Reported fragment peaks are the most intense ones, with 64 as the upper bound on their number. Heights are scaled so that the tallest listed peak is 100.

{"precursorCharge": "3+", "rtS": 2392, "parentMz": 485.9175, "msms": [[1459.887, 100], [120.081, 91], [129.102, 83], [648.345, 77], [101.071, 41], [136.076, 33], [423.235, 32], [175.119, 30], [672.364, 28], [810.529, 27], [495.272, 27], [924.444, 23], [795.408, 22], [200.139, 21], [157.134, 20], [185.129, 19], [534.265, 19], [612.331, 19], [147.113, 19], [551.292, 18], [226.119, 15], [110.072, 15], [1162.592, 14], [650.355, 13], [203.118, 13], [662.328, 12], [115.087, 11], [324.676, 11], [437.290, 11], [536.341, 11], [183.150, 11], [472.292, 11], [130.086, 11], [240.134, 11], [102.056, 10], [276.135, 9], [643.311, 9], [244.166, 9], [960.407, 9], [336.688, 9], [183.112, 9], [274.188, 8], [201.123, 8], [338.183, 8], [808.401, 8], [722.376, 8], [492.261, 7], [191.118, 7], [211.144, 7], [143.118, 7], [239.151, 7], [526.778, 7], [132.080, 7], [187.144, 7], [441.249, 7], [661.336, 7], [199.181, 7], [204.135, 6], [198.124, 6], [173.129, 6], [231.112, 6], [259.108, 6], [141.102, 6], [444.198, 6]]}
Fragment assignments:
175.119,y1
423.235,y3
551.292,y4
648.345,y5
324.676,y5 2+
795.408,y6
924.444,y7
526.778,y8 2+
276.135,b2
661.336,b5
808.401,b6
203.118,y3-H2O 2+
534.265,y4-NH3
1162.592,y9-H2O
643.311,b5-H2O
101.071,a1
102.056,imm E
120.081,imm F
Interpretation: [Carbamidomethyl]-AFQKEFPQFTR
Estimated probability: 70%
Lower-ranked matches: none found

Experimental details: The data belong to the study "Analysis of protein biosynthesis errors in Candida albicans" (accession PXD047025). The analysed material came from Candida albicans. Sample details: strain: T0; genotype: wild type; material: cells; medium: YPD; time: exponential phase (OD 1.0-1.5). For digestion, trypsin was used. Measured on Q Exactive.